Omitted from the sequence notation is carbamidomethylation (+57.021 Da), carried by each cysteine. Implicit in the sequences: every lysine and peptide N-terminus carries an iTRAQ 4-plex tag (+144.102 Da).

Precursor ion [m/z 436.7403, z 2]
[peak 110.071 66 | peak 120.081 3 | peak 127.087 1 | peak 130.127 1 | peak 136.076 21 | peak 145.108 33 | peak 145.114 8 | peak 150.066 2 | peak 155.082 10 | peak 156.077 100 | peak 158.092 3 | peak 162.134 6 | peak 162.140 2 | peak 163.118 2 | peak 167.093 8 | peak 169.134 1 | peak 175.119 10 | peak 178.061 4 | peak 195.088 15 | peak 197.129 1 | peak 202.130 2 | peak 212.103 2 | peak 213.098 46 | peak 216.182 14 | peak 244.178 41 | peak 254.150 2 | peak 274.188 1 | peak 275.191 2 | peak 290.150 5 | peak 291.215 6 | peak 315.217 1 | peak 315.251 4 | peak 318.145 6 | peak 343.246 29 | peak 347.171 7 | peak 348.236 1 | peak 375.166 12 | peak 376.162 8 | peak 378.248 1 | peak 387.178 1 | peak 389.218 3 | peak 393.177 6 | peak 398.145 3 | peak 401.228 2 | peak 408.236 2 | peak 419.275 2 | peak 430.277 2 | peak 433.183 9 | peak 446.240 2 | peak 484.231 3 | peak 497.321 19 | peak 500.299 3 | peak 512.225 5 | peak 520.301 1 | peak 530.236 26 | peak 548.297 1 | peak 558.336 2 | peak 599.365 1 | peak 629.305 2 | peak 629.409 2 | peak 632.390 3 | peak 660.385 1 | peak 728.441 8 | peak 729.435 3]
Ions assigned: Imm-H 110.071, internal-PG-CO 127.087, Imm-Y 136.076, whole tag 145.108, internal-PG 155.082, y1 156.077, internal-VP-CO 169.134, y2-H2O 195.088, internal-VP 197.129, y2 213.098, a1 216.182, b1 244.178, internal-VPG 254.150, a2 315.251, internal-PGY 318.145, b2 343.246, internal-PGYG 375.166, y3 376.162, y4 433.183, b4 497.321, y5 530.236, y6 629.305, a5 632.390, b5 660.385
Suggested sequence: VVPGYGH - firm
Mods: only the fixed ones
Molecular formula: C38[13C]3H61N10[15N]O10
Mass error: -1.5 ppm
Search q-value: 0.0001
Stretches of unproven order: none

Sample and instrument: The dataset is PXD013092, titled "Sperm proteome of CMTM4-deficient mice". organism=Mus musculus. Experimental condition: material: sperm; itraq mix: Cmtm4 knockout and wild type. Cleaved with trypsin. The spectra were recorded on Q Exactive.